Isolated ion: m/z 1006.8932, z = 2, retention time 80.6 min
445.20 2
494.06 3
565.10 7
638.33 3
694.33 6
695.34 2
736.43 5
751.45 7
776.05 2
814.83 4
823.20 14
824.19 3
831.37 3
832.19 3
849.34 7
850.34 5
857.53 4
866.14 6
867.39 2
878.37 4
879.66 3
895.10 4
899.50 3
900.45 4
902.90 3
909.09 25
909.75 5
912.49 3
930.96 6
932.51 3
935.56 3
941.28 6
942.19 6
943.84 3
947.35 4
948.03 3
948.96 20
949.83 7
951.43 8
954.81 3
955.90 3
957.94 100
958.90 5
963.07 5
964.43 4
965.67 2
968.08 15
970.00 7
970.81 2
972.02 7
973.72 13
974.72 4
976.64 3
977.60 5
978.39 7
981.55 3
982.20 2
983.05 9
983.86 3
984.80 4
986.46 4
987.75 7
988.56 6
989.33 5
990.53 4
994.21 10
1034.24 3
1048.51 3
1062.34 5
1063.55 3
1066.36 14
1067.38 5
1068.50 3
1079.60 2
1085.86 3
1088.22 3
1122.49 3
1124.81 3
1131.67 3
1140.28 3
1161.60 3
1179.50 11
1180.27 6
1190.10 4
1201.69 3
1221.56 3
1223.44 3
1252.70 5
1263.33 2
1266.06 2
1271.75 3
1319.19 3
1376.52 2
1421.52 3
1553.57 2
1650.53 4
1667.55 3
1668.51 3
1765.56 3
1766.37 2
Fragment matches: 494.06 -> y4 | 565.10 -> y5 +A | 694.33 -> y6 +E | 823.20 -> y7 +E | 951.43 -> y8 +Q | 1066.36 -> y9 +D | 1179.50 -> y10 +L | 947.35 -> b8 | 1062.34 -> b9 +D | 1650.53 -> b14 | 1765.56 -> b15 +D | 736.43 -> b7-H3PO4 | 849.34 -> b8-H3PO4 | 964.43 -> b9-H3PO4 | 1221.56 -> b11-H3PO4 | 1421.52 -> b13-H3PO4 | 1667.55 -> b15-H3PO4 | 957.94 -> precursor-H3PO4(2+) | 695.34 -> y6 iso1 | 824.19 -> y7 iso1 | 1067.38 -> y9 iso1 | 1668.51 -> b15-H3PO4 iso1 | 1766.37 -> b15 iso1
Shortlist:
  SEALS(+79.97)S(+79.97)VLDQEEAMDTK, low
  S(+79.97)EALSS(+79.97)VLDQEEAMDTK, very low
  S(+79.97)EALS(+79.97)SVLDQEEAMDTK, very low
Measured neutral mass: 2011.772 Da

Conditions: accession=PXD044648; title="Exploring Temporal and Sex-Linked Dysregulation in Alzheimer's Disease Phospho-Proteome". The sample derives from Mus musculus. Conditions of this sample: material: hippocampus; time: 9 months of age; extract: TiO2-enriched phosphopeptides. The proteins were cleaved with trypsin. Mass spectrometer LTQ Orbitrap Elite, fragmentation CID. Expect fragment mass errors of up to 0.5 m/z.